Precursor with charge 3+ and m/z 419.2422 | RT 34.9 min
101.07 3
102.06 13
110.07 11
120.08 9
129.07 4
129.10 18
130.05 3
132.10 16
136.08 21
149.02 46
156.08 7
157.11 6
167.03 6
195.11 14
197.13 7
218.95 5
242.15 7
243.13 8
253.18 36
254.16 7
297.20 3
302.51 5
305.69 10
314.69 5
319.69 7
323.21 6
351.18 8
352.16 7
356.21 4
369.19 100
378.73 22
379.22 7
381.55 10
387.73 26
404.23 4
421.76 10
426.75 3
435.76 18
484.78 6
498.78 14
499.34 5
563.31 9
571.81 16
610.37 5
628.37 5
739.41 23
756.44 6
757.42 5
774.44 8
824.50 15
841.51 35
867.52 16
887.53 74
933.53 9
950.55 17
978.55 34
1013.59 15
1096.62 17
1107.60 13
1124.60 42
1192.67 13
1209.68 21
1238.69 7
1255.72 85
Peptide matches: {"RPDIRTKEQI": "99%"}
Precursor error: +0.3 ppm; Bond coverage: 8 of 9; Protein: SCAN domain-containing protein 1 (SCAND1, P57086); Species: Homo sapiens; Observed mass: 1254.705 Da; Order taken from the database: R1-P2
Fragment assignments: imm. E (102.06) | y1 (132.10) | y2-H2O (242.15) | y2-NH3 (243.13) | b2 (254.16) | b5 2+ (319.69) | b3-H2O (351.18) | b3-NH3 (352.16) | b3 (369.19) | y6-H2O 2+ (378.73) | y6-NH3 2+ (379.22) | y6 2+ (387.73) | y7-NH3 2+ (435.76) | b8 2+ (498.78) | b6 (739.41) | y6-H2O (756.44) | y6-NH3 (757.42) | y6 (774.44) | b7 (867.52) | y7 (887.53) | b8-H2O (978.55) | a9 (1096.62) | b9-NH3 (1107.60) | b9 (1124.60) | precursor (1255.72)

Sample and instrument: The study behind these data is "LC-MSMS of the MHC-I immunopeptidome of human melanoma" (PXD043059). The origin of the sample is Homo sapiens. The sample: extract: MHC class I immunoprecipitated peptides. No protease was used to prepare these peptides. MS instrument: orbitrap.